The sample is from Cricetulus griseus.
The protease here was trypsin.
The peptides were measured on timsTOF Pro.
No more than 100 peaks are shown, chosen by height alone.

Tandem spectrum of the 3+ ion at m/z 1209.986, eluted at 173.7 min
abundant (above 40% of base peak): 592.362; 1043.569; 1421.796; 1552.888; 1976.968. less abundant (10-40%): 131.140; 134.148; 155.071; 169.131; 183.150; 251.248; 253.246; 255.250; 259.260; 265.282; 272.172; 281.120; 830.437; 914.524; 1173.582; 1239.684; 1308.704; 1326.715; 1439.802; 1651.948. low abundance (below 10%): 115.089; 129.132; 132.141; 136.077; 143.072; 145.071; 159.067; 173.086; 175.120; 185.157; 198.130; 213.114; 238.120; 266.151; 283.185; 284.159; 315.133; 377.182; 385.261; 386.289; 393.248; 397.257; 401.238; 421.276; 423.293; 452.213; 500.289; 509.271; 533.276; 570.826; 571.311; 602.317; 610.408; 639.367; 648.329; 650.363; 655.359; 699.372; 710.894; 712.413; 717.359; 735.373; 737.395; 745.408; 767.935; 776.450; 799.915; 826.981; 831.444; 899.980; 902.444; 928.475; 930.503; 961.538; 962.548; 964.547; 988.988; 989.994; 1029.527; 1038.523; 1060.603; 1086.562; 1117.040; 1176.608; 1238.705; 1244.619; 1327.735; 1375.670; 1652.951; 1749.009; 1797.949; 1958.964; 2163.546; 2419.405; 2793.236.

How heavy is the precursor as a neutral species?
The calculation (m/z − 1.00728) × 3 returns 3626.936 Da.

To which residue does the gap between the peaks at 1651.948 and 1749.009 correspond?
The residue mass of proline (P) is 97.053, which matches the gap of 97.061.

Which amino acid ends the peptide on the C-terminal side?
Residue: arginine (R).

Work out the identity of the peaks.
y1 175.120
y2 272.172
y3 385.261
y4 500.289
y5 571.311
y6 699.372
y8 928.475
y9 1029.527
y10 1086.562
y11 1173.582
y12 1244.619
y13 1375.670
y18 1976.968
y18++ 988.988
y19++ 1038.523
b3 592.362
b6 914.524
b7 1043.569
b9 1239.684
b10 1326.715
b11 1439.802
b12 1552.888
b13 1651.948
b14 1749.009
y18-H2O 1958.964
b10-H2O 1308.704
b11-H2O 1421.796
int SVP-H2O 266.151
int SVP 284.159
int IIVP 423.293
int PPQE 452.213
int PIIYD 602.317
int PPQEPV 648.329
Y immonium 136.077
tag reporter 129.132
tag reporter 131.140
tag reporter 132.141
tag reporter 134.148
b13 M+1 1652.951

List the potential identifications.
#1 (tmtpro)-TSVPPQEPVSIIVPIIYDMASGTTQQADIPR (confidence 0.99)